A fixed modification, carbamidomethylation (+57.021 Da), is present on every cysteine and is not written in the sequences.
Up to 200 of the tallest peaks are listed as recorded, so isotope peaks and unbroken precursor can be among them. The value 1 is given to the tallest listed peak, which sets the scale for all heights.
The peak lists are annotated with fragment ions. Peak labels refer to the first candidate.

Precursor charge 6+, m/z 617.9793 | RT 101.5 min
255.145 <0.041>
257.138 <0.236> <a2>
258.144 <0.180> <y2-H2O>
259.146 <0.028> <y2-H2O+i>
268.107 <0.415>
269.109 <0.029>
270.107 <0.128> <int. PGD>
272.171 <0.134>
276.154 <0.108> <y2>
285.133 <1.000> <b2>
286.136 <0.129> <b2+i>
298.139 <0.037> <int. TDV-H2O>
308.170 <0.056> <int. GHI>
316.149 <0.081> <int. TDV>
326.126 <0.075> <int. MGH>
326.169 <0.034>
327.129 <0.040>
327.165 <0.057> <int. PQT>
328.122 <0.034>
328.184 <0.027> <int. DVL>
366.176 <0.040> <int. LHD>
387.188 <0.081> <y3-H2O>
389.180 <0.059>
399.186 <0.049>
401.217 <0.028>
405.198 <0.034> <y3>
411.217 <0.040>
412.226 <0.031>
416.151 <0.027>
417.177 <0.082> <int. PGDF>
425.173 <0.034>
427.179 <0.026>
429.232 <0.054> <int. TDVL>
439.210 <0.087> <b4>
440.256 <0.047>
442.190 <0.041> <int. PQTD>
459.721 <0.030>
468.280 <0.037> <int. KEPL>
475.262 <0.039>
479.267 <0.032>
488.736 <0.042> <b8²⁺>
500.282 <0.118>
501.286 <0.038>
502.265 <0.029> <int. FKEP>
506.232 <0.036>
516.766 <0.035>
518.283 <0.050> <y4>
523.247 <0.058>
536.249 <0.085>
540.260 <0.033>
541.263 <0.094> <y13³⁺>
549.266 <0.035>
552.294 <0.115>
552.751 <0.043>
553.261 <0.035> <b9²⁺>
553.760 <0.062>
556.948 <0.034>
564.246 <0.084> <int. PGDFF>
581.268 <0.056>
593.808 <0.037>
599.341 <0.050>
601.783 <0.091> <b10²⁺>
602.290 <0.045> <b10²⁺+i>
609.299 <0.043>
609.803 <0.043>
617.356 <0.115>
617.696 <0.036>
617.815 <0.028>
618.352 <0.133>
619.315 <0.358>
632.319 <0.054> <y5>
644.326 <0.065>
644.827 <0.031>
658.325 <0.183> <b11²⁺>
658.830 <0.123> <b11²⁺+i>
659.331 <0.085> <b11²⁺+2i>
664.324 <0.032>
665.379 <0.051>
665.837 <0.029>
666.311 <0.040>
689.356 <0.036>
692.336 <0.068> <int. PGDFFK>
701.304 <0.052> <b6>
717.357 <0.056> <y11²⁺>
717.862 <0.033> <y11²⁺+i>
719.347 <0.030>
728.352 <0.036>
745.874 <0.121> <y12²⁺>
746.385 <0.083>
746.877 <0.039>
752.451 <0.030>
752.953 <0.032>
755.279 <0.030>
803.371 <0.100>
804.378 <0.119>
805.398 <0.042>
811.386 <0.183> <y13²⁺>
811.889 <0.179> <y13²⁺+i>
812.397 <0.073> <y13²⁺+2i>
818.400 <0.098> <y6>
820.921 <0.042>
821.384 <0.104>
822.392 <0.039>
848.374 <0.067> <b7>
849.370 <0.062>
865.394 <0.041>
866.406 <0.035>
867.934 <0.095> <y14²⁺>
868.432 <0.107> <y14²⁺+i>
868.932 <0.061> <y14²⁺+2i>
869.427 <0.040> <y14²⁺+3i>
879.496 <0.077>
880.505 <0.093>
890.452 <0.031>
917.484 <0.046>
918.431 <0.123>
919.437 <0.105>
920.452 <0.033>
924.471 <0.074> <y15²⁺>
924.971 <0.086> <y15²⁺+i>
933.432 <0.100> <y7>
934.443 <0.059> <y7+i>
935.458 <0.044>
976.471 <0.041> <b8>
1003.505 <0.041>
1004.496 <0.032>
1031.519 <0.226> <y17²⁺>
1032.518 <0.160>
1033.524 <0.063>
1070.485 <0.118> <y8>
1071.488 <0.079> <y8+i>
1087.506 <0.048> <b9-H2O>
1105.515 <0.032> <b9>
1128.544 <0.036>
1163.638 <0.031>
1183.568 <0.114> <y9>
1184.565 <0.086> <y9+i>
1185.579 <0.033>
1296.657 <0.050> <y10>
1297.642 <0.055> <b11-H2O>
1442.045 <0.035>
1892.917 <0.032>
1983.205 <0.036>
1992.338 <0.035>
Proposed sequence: FHPGDFFKEPLPQTDVLIMGHILHDWNLEEK (prob. 99%)
Molecular formula: C173H252N42O47S | Mass error: -0.5 ppm | Explained intensity: 54% | Bond coverage: 23 of 30 | Protein: Tetracenomycin polyketide synthesis 8-O-methyl transferase TcmO (tcmO, A0A0K2GC41) | Species: Nitrospira moscoviensis | Measured neutral mass: 3701.832 Da | Order not fixed by the main ion series: F1-H2, P3-G4, D5-F6, P12-T14, D15-V16, E30-K31

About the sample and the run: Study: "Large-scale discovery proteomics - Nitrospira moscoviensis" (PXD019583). The specimen is from Nitrospira moscoviensis. Sample details: run type: fraction series; strain: M-1; genome: NZ_CP011801.1; material: cells; medium: NOB mineral salts medium with nitrite; setting: membrane bioreactor, steady state; extract: soluble protein fraction, high pH reversed-phase fractionated; fraction: high pH fraction 8. The proteins had been digested by trypsin. MS instrument: Q Exactive.